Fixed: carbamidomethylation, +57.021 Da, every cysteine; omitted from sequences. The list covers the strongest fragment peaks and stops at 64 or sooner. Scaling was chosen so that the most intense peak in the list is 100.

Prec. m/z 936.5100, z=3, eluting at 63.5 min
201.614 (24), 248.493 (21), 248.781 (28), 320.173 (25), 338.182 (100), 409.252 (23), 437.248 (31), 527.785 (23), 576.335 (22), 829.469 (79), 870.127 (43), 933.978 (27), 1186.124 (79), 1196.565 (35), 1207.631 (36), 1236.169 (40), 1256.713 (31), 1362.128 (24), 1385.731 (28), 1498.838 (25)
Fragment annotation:
576.34 → y6+
829.47 → y9+ +PGV
1256.71 → y13+
1385.73 → y14+ +E
1498.84 → y15+ +L
1186.12 → y25++
338.18 → b3+ +LSH
437.25 → b4+ +V
1196.57 → b13+
527.79 → y11-NH3++
320.17 → b3-H2O+
409.25 → a4+
Proposed peptides:
1. LSHVSTGGGASLELLEGKELPGVAALSSK | 0.60

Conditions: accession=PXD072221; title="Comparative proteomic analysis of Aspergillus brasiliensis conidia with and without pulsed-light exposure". Material from Aspergillus brasiliensis CBS 101740 was analysed. Sample details: strain: CBS 101740; material: conidia; treatment: pulsed light; dose: 1.24 J/cm2. Proteins were subjected to digestion with trypsin. Mass spectrometer used: Q Exactive HF.